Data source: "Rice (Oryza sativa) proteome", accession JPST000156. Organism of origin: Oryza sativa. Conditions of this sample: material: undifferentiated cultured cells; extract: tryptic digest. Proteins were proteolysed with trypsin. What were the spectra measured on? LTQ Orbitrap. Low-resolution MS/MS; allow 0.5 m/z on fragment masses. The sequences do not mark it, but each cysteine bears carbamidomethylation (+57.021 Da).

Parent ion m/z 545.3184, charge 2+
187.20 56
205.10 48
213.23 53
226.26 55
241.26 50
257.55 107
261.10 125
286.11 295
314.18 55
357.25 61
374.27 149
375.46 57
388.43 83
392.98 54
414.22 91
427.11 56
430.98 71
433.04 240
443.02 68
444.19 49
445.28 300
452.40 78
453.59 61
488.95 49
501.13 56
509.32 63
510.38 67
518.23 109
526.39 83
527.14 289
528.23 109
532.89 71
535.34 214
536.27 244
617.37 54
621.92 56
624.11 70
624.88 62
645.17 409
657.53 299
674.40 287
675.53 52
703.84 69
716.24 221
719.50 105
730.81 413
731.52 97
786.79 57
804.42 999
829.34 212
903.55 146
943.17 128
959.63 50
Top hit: DAVFIVALNK [99%]
Modified residues: none
Calculated monoisotopic mass: 1088.6230 Da
Matched intensity: 55%
Precursor neutral mass: 1088.622 Da
Peak identities: 261.10 y2, 374.27 y3, 445.28 y4, 657.53 y6, 804.42 y7, 903.55 y8, 452.40 y8^2, 187.20 b2, 286.11 b3, 433.04 b4, 645.17 b6, 716.24 b7, 829.34 b8, 357.25 y3-NH3, 427.11 y4-H2O, 518.23 a5, 617.37 a6, 536.27 prec-H2O^2